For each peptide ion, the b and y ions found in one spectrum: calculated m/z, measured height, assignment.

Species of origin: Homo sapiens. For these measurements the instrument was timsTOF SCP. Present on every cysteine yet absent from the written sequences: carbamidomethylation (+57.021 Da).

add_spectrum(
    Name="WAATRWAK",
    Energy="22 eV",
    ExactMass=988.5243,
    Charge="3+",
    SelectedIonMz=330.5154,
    ms2=[(331.193,84,"y5 2+"),(402.230,90,"y7 2+"),(422.217,43,"b7 2+"),(560.330,71,"y4"),(586.310,100,"b5"),(661.378,58,"y5"),(732.415,39,"y6")]
)

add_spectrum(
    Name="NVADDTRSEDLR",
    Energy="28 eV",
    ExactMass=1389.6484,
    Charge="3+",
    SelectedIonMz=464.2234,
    ms2=[(214.119,12,"b2"),(288.203,61,"y2"),(388.206,31,"y6 2+"),(400.183,14,"b4"),(403.230,13,"y3"),(430.199,16,"b8 2+"),(438.730,100,"y7 2+"),(496.244,22,"y8 2+"),(515.210,9,"b5"),(532.273,15,"y4"),(553.757,32,"y9 2+"),(589.276,78,"y10 2+"),(619.305,33,"y5"),(638.810,32,"y11 2+")]
)

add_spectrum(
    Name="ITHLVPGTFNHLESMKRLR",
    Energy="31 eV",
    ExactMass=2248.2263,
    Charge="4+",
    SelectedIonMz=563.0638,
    ms2=[(665.867,46,"b12 2+"),(730.388,98,"b13 2+"),(790.472,38,"y6"),(794.922,6,"y13 2+"),(843.449,100,"y14 2+")]
)

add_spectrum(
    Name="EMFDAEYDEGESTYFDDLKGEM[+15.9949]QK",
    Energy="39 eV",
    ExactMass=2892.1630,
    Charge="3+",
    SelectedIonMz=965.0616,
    ms2=[(261.090,69,"b2"),(408.159,74,"b3"),(523.186,53,"b4"),(594.223,23,"b5"),(608.271,88,"y5"),(613.790,98,"y10 2+"),(723.265,92,"b6"),(736.366,52,"y6"),(882.393,53,"y15 2+"),(946.915,73,"y16 2+"),(1004.428,100,"y17 2+"),(1085.960,59,"y18 2+"),(1150.481,88,"y19 2+"),(1317.047,65,"y22 2+")]
)

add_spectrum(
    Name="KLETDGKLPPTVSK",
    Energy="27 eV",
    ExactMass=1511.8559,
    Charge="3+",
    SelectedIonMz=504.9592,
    ms2=[(314.687,92,"y6 2+"),(434.261,100,"y4"),(443.256,92,"b8 2+"),(531.314,59,"y5"),(628.366,14,"y6"),(636.346,80,"y12 2+"),(644.325,8,"b6"),(692.888,45,"y13 2+"),(741.451,14,"y7"),(772.420,49,"b7")]
)

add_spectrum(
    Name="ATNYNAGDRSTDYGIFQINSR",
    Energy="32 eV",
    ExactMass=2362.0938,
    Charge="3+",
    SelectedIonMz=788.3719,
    ms2=[(262.151,52,"y2"),(287.135,46,"b3"),(376.194,33,"y3"),(382.706,35,"y6 2+"),(450.198,44,"b4"),(489.278,65,"y4"),(564.241,43,"b5"),(606.804,44,"y10 2+"),(617.337,40,"y5"),(633.771,100,"b12 2+"),(635.278,44,"b6"),(715.303,60,"b13 2+"),(743.813,44,"b14 2+"),(764.405,35,"y6"),(778.894,94,"y13 2+"),(800.355,55,"b15 2+"),(807.327,27,"b8"),(864.919,55,"y15 2+"),(873.890,46,"b16 2+"),(877.489,25,"y7"),(900.437,87,"y16 2+"),(934.510,30,"y8"),(937.919,72,"b17 2+"),(957.459,62,"y17 2+"),(963.428,30,"b9"),(994.461,26,"b18 2+"),(1050.460,75,"b10"),(1096.012,15,"y19 2+"),(1151.508,31,"b11"),(1212.601,25,"y10"),(1313.648,25,"y11")]
)

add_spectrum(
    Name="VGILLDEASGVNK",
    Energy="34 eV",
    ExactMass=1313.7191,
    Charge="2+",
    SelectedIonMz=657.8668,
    ms2=[(270.181,55,"b3"),(383.265,95,"b4"),(417.246,68,"y4"),(496.349,48,"b5"),(504.278,72,"y5"),(575.315,100,"y6"),(611.376,57,"b6"),(704.357,86,"y7"),(819.384,89,"y8"),(898.488,8,"b9"),(932.468,67,"y9"),(1045.552,8,"y10")]
)

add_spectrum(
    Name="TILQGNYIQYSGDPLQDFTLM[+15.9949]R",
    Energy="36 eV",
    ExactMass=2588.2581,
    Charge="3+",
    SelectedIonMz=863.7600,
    ms2=[(328.223,85,"b3"),(435.238,56,"y3"),(456.282,73,"b4"),(536.286,58,"y4"),(568.792,98,"y9 2+"),(626.306,100,"y10 2+"),(627.346,50,"b6"),(683.354,86,"y5"),(779.864,80,"y13 2+"),(790.409,64,"b7"),(798.381,61,"y6"),(843.893,91,"y14 2+"),(903.493,71,"b8"),(926.440,38,"y7"),(1031.552,68,"b9"),(1136.577,45,"y9"),(1453.696,32,"b13")]
)

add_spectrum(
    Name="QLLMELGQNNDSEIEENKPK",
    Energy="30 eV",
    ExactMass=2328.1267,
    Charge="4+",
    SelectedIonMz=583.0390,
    ms2=[(244.166,63,"y2"),(372.261,67,"y3"),(486.274,66,"b4"),(615.317,96,"b5"),(728.401,30,"b6"),(744.389,100,"y6"),(857.473,81,"y7")]
)